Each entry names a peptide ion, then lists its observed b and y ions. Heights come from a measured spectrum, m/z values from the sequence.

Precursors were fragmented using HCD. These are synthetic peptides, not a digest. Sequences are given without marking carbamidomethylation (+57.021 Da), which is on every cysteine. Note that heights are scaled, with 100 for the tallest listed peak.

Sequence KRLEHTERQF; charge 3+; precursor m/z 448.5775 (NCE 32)
332.698 74 [b5++]
409.201 10 [y6++]
450.246 19 [y3]
525.794 11 [b8++]
527.330 24 [b4]
579.289 40 [y4]
664.389 16 [b5]
680.336 100 [y5]

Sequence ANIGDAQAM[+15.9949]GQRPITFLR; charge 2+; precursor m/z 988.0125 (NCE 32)
175.119 50 [y1]
186.087 22 [b2]
288.203 4 [y2]
435.271 4 [y3]
471.220 6 [b5]
536.319 13 [y4]
544.322 11 [y9++]
670.315 6 [b7]
746.456 42 [y6]
752.906 100 [y13++]
1087.637 6 [y9]
1229.569 6 [b12]
1800.906 8 [b17]

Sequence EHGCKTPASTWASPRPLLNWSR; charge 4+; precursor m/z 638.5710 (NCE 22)
175.119 3 [y1]
267.109 21 [b2]
357.155 7 [b6++]
357.163 7 [b10+++]
441.200 15 [b8++]
484.716 6 [b9++]
494.937 12 [y12+++]
528.620 6 [y13+++]
535.240 9 [b10++]
569.828 14 [y9++]
581.309 3 [y15+++]
612.256 5 [b5]
613.344 38 [y10++]
613.660 47 [y16+++]
628.280 21 [b11++]
647.343 16 [y17+++]
648.862 100 [y11++]
663.798 7 [b12++]
707.314 4 [b13++]
713.304 4 [b6]
741.902 54 [y12++]
743.385 9 [y19+++]
762.392 81 [y20+++]
792.426 25 [y13++]
835.942 38 [y14++]
871.460 11 [y15++]
881.393 3 [b8]
919.987 34 [y16++]
968.425 2 [b9]
970.510 5 [y17++]
1069.473 3 [b10]

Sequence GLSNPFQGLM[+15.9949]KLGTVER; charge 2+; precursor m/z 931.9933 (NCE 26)
171.113 8 [b2]
175.119 19 [y1]
258.145 6 [b3]
304.162 7 [y2]
372.188 4 [b4]
403.230 6 [y3]
469.241 2 [b5]
504.278 5 [y4]
561.299 32 [y5]
616.309 5 [b6]
624.342 2 [y11++]
674.383 24 [y6]
744.367 9 [b7]
746.403 100 [y13++]
801.389 17 [b8]
802.478 12 [y7]
803.424 25 [y14++]
846.941 29 [y15++]
914.473 26 [b9]
949.514 13 [y8]
1061.508 2 [b10]
1062.598 4 [y9]
1119.619 35 [y10]
1189.603 5 [b11]
1247.678 14 [y11]
1302.688 8 [b12]
1359.709 2 [b13]
1394.746 8 [y12]
1460.757 3 [b14]
1491.799 16 [y13]
1605.842 2 [y14]
1688.868 3 [b16]

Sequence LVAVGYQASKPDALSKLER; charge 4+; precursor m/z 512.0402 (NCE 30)
175.119 4 [y1]
213.160 39 [b2]
249.157 1 [y6+++]
273.174 1 [y4++]
284.197 9 [b3]
304.162 1 [y2]
316.690 3 [y5++]
373.232 1 [y6++]
383.265 1 [b4]
408.751 9 [y7++]
415.238 1 [y11+++]
417.246 3 [y3]
481.604 5 [y13+++]
514.790 9 [y9++]
535.958 11 [y14+++]
545.341 2 [y4]
554.965 57 [y15+++]
578.838 4 [y10++]
587.988 37 [y16+++]
611.667 100 [y17+++]
615.330 1 [b12++]
622.354 11 [y11++]
632.373 6 [y5]
644.690 9 [y18+++]
657.872 24 [y12++]
721.902 20 [y13++]
745.457 1 [y6]
803.433 5 [y14++]
816.494 1 [y7]
831.944 47 [y15++]
881.478 3 [y16++]
916.997 1 [y17++]
1028.573 7 [y9]

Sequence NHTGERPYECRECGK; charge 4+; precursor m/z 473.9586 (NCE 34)
147.113 22 [y1]
204.134 11 [y2]
252.109 46 [b2]
270.114 3 [b5++]
325.158 2 [y5++]
348.165 7 [b6++]
353.157 3 [b3]
364.165 14 [y3]
405.173 44 [y6++]
452.205 7 [y10+++]
469.695 59 [y7++]
478.223 5 [b8++]
493.208 9 [y4]
514.226 45 [y12+++]
539.221 9 [b5]
547.908 100 [y13+++]
551.226 30 [y8++]
563.900 3 [b13+++]
582.907 3 [b14+++]
593.595 5 [y14+++]
599.753 28 [y9++]
649.309 2 [y5]
742.324 5 [y11++]
770.835 16 [y12++]
809.339 6 [y6]
821.359 5 [y13++]
938.382 4 [y7]

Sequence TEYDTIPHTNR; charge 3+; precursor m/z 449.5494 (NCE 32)
175.119 7 [y1]
231.098 19 [b2]
264.138 6 [y4++]
312.664 32 [y5++]
369.206 3 [y6++]
390.210 9 [y3]
477.244 4 [y8++]
509.188 2 [b4]
527.268 9 [y4]
558.775 5 [y9++]
624.321 100 [y5]
737.405 4 [y6]
838.453 4 [y7]
953.480 5 [y8]

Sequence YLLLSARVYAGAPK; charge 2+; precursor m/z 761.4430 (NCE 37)
147.113 30 [y1]
244.166 100 [y2]
277.155 60 [b2]
315.203 6 [y3]
372.224 8 [y4]
390.239 13 [b3]
443.261 5 [y5]
503.323 2 [b4]
566.827 2 [y11++]
590.355 2 [b5]
606.325 4 [y6]
623.369 7 [y12++]
661.392 2 [b6]
679.911 2 [y13++]
817.493 11 [b7]
861.494 8 [y8]
916.561 4 [b8]
932.531 8 [y9]
1019.563 33 [y10]
1079.625 5 [b9]
1132.647 30 [y11]
1150.662 3 [b10]
1207.683 27 [b11]
1245.731 32 [y12]
1278.720 41 [b12]
1358.815 3 [y13]

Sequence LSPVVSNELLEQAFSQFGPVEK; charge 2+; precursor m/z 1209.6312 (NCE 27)
147.113 4 [y1]
201.123 3 [b2]
276.155 21 [y2]
298.176 7 [b3]
397.245 33 [b4]
472.277 40 [y4]
496.313 36 [b5]
529.298 76 [y5]
583.345 9 [b6]
676.366 47 [y6]
697.388 5 [b7]
740.378 6 [y13++]
804.425 19 [y7]
826.430 29 [b8]
891.457 56 [y8]
939.515 27 [b9]
1011.513 3 [y18++]
1038.526 45 [y9]
1052.599 15 [b10]
1109.563 100 [y10]
1109.573 100 [y20++]
1153.089 3 [y21++]
1181.641 18 [b11]
1237.621 44 [y11]
1309.700 10 [b12]
1366.664 62 [y12]
1380.737 11 [b13]
1479.748 45 [y13]
1527.805 5 [b14]
1592.832 24 [y14]
1721.875 10 [y15]
1742.896 3 [b16]
1835.917 9 [y16]
1922.949 18 [y17]

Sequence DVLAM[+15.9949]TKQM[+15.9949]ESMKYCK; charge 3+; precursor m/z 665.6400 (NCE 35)
147.113 100 [y1]
215.103 63 [b2]
307.143 37 [y2]
328.187 16 [b3]
399.224 5 [b4]
408.691 4 [y6++]
470.207 29 [y3]
598.302 13 [y4]
674.807 7 [y10++]
725.330 14 [y11++]
729.342 10 [y5]
798.848 13 [y12++]
816.374 10 [y6]
834.367 17 [y13++]
890.909 7 [y14++]